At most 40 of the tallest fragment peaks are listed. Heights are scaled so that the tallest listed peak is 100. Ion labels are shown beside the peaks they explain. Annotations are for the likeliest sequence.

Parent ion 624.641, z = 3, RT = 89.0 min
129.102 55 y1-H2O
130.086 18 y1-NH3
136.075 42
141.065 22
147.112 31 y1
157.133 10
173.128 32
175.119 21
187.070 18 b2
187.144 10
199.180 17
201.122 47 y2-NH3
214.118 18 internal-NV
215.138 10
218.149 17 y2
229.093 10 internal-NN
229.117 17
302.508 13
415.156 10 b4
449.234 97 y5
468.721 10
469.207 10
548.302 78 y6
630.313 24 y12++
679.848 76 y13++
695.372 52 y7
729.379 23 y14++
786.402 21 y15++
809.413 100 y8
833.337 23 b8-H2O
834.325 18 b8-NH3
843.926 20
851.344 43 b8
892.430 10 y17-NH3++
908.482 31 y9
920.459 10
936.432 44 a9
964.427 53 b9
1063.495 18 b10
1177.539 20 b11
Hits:
1) ADNNVVESIVNFVSGSAK with a sodium ion in place of a proton (+21.982 Da) (unlocalised) - 90%
Neutral mass: 1870.901 Da

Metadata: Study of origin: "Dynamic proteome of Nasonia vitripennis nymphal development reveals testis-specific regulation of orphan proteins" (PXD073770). Material from Nasonia vitripennis was analysed. Peptides were produced with trypsin as the protease. Measurements were performed with Q Exactive HF as the instrument.